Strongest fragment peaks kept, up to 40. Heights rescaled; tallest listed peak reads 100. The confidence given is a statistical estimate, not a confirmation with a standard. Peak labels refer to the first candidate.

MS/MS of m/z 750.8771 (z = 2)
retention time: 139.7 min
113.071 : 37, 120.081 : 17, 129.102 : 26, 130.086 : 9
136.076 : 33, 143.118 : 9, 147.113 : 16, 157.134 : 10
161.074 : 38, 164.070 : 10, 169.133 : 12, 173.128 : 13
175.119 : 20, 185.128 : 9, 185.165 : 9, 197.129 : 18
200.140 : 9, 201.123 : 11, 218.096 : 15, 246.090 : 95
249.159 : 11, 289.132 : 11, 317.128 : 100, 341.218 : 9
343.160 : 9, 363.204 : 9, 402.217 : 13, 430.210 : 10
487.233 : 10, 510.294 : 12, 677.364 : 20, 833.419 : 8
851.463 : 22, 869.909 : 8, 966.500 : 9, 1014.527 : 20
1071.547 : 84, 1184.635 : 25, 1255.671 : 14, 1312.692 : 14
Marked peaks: 147.113 y1+ +K | 510.294 y4+ +SYI | 851.463 y7+ +VNQ | 1014.527 y8+ +Y | 1071.547 y9+ +G | 1184.635 y10+ +I | 1255.671 y11+ +A | 1312.692 y12+ +G | 246.090 b2+ +(cam)-MG | 317.128 b3+ +A | 430.210 b4+ +I | 487.233 b5+ +G | 129.102 y1-H2O+ | 130.086 y1-NH3+ | 161.074 a1+ | 218.096 a2+ | 289.132 a3+ | 402.217 a4+ | 157.134 internal-AI-CO | 185.128 internal-AI | 136.076 immonium Y
Possible sequences:
- (cam)-MGAIGYVNQSYIK | 0.75
- M(cam)GAIGYVNQSYIK | 0.10
Neutral mass: 1499.740 Da

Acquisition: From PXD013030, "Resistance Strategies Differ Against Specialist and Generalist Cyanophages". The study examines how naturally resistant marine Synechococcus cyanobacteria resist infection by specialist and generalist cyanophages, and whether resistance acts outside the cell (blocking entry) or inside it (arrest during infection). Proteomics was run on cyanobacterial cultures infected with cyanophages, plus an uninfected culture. The sample: organism: Synechococcus; treatment: cyanophage infection. The enzyme used for digestion was trypsin. Note that the data were acquired on Q Exactive with HCD fragmentation.